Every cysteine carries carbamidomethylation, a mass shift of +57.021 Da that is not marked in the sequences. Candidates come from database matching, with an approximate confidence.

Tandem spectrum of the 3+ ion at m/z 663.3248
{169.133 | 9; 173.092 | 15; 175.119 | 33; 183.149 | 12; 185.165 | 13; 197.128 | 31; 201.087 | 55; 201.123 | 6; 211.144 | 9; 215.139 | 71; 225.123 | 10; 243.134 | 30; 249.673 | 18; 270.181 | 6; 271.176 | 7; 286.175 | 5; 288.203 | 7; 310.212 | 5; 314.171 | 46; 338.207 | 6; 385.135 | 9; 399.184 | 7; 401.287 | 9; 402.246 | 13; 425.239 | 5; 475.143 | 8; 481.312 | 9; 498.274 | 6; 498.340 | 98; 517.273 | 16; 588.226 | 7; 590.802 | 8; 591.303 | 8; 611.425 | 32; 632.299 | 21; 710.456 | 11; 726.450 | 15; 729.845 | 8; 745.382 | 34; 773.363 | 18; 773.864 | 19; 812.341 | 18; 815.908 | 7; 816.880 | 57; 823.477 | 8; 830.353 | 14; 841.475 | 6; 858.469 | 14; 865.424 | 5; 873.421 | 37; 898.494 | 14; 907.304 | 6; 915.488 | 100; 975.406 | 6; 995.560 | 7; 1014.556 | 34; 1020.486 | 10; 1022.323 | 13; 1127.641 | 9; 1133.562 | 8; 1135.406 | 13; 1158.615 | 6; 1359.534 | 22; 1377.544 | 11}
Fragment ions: 498.340 y4 | 215.139 a2 | 816.880 y14++ | 873.421 y15++ | 175.119 y1 | 611.425 y5 | 243.134 b2 | 1359.534 b12-H2O | 773.864 y13++ iso1 | 812.341 b7-H2O | 773.363 y13++ | 249.673 y4++ | 726.450 y6 | 898.494 y8 | 830.353 b7 | 183.149 int(IP-CO) | 1377.544 b12 | 225.123 b2-H2O | 211.144 int(IP) | 401.287 y3 | 481.312 y4-NH3 | 385.135 int(PGDD) | 729.845 y12++ | 475.143 int(SSYD[Cation:Na]) | 271.176 y2-NH3 | 288.203 y2 | 338.207 b3-H2O | 498.274 y9++ | 201.123 int(LS) | 1158.615 y10 | 841.475 y7 | 975.406 b8-H2O | 425.239 b4-H2O
Possible identities:
1) ELLSSYDYPGDDIPIIR, carrying a sodium ion in place of a proton (+21.982 Da) at an undetermined site (prob. 0.90)
Source protein: Elongation factor Tu (tuf1, Q5LMR5)
Protein's organism: Ruegeria pomeroyi
Precursor neutral mass: 1986.953 Da

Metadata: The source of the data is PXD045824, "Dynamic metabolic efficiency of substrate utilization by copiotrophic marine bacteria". The study covers Alteromonas macleodii and Ruegeria pomeroyi DSS-3. Recorded for this sample: strain: DSS-3; material: cells; medium: acetate. Peptides were produced with trypsin as the protease. Data were collected on Orbitrap Fusion.